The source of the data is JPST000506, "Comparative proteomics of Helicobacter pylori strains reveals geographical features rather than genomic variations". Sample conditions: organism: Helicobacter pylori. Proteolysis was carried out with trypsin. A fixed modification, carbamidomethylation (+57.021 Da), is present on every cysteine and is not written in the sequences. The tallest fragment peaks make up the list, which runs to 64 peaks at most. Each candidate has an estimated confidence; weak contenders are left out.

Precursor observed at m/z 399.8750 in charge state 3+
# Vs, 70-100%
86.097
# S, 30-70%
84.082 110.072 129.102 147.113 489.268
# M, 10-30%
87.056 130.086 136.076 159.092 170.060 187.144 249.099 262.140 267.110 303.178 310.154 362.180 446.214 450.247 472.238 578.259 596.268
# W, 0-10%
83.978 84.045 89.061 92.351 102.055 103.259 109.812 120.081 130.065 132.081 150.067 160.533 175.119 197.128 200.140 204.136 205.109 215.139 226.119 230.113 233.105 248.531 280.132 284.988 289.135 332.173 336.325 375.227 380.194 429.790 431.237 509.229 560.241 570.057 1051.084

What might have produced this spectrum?
EHIESLNLDK
P(correct): 0.99

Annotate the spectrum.
147.113 [y1+], 262.140 [y2+], 375.227 [y3+], 489.268 [y4+], 267.110 [b2+], 380.194 [b3+], 596.268 [b5+], 129.102 [y1-H2O+], 130.086 [y1-NH3+], 472.238 [y4-NH3+], 249.099 [b2-H2O+], 362.180 [b3-H2O+], 578.259 [b5-H2O+], 102.055 [a1+], 84.045 [imm. E-H2O], 84.082 [imm. K-NH3], 86.097 [imm. L/I], 87.056 [imm. N], 110.072 [imm. H]